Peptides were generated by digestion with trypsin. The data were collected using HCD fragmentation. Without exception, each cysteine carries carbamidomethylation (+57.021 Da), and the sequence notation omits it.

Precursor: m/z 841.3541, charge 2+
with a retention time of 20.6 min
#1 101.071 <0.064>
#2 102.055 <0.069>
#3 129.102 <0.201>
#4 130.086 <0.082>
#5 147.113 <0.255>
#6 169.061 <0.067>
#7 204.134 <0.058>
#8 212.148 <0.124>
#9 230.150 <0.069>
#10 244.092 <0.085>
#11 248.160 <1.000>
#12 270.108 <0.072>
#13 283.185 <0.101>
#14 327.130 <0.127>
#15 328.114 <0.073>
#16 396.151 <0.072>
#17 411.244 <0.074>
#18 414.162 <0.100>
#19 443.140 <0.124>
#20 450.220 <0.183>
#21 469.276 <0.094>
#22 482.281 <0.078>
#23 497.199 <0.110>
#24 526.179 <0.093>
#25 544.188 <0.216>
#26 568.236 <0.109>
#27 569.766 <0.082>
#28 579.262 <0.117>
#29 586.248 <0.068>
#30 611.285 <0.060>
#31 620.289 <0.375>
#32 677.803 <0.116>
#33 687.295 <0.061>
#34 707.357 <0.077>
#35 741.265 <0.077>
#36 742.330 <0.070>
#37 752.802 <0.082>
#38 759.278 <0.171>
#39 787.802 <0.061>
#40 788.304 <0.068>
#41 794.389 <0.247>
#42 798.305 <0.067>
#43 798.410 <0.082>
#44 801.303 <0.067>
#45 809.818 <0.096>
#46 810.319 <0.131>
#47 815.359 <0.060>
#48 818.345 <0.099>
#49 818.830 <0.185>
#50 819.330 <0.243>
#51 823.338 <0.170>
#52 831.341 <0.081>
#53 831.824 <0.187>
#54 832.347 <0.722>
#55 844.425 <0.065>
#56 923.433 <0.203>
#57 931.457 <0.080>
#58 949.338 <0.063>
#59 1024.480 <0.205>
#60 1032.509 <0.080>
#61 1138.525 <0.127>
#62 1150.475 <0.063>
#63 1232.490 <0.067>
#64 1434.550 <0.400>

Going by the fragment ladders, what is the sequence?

A precursor at m/z 841.3541 with charge 2+ means a neutral mass of 1680.694 Da.

With water plus a proton (19.018) as the starting point, the y ladder from the C-terminus reads:
y1 147.113: +128.095 = K
y2 248.160: +101.047 = T
y4 450.220: +202.060 = a gap, perhaps A + M, or D + S
y5 579.262: +129.042 = E
y6 707.357: +128.095 = K
y7 794.389: +87.032 = S
y8 923.433: +129.044 = E
y9 1024.480: +101.047 = T
y10 1138.525: +114.045 = N
Gap from the last y ion to MH+: 543.18 = a gap, not read here

b-ion ladder, read starting at the N-terminus, from a single proton (1.007):
b ion 328.114: +327.107 = a gap, not read here
b ion 443.140: +115.026 = D
b ion 544.188: +101.048 = T
b ion 759.278: +215.090 = a gap, perhaps N + T, or Q + S
b ion 1232.490: +473.212 = a gap, not read here
b ion 1434.550: +202.060 = a gap, perhaps A + M, or D + S
From the last b ion up to MH+ less water: 229.14 = a gap, perhaps K + T

Reading, N- to C-terminus: (327.107 Da)DTNTESKE(202.060 Da)TK (unresolved stretches are given as masses).

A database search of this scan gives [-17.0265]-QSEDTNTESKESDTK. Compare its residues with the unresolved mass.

327.107 = [-17.0265]-QSE (calculated 327.107)
202.060 = SD (calculated 202.059)
The whole peptide comes to 1680.696 Da, against 1680.694 measured.

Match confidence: near certain
Peak annotations:
* 101.071 = imm Q
* 102.055 = imm E
* 129.102 = y1-18
* 130.086 = y1-17
* 147.113 = y1
* 230.150 = y2-18
* 248.160 = y2
* 328.114 = b3
* 443.140 = b4
* 450.220 = y4
* 526.179 = b5-18
* 544.188 = b5
* 569.766 = y10^2+
* 579.262 = y5
* 611.285 = y11-18^2+
* 620.289 = y11^2+
* 677.803 = y12^2+
* 707.357 = y6
* 741.265 = b7-18
* 742.330 = y13^2+
* 759.278 = b7
* 794.389 = y7
* 832.347 = prec-18^2+
* 923.433 = y8
* 1024.480 = y9
* 1138.525 = y10
* 1232.490 = b11
* 1434.550 = b13